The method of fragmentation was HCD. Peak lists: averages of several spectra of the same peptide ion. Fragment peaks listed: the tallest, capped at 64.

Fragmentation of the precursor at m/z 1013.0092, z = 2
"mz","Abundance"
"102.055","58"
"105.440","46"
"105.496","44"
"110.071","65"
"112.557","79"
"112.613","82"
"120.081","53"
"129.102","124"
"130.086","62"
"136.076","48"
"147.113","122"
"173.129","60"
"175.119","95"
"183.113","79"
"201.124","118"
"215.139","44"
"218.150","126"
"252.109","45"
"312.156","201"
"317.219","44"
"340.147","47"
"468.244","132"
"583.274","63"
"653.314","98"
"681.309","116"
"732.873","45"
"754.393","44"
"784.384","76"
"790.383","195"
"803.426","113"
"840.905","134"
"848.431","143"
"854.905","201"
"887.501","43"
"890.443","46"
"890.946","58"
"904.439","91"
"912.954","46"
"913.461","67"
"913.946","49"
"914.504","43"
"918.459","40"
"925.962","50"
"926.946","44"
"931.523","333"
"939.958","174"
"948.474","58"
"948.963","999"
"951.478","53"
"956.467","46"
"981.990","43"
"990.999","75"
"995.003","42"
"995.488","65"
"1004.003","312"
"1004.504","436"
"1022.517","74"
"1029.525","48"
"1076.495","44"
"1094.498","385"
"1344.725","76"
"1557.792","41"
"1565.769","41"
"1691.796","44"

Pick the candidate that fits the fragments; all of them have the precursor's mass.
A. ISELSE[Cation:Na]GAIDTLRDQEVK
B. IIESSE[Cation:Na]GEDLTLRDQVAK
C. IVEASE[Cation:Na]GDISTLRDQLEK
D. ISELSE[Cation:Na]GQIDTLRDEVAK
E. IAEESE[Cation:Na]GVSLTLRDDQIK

Answer D: ISELSE[Cation:Na]GQIDTLRDEVAK. In terms of matched b and y ions, the counts are 10 for A, 9 for B, 3 for C, 16 for D and 5 for E.

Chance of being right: 99%
Marked peaks: {"imm(E)": 102.055, "y1-H2O": 129.102, "y1-NH3": 130.086, "y1": 147.113, "a2": 173.129, "b2-H2O": 183.113, "b2": 201.124, "internal-TL": 215.139, "y2": 218.150, "b3-H2O": 312.156, "y3": 317.219, "a6": 653.314, "b6": 681.309, "b13++": 732.873, "b14++": 790.383, "y15++": 848.431, "b15++": 854.905, "b16++": 904.439, "y16++": 912.954, "y16++ iso1": 913.461, "y8-NH3": 914.504, "y8": 931.523, "b17++": 939.958, "y17++": 956.467, "precursor-H2O++": 1004.003, "precursor-NH3++": 1004.504, "y9-NH3": 1029.525, "b10-H2O": 1076.495, "b10": 1094.498, "y12": 1344.725}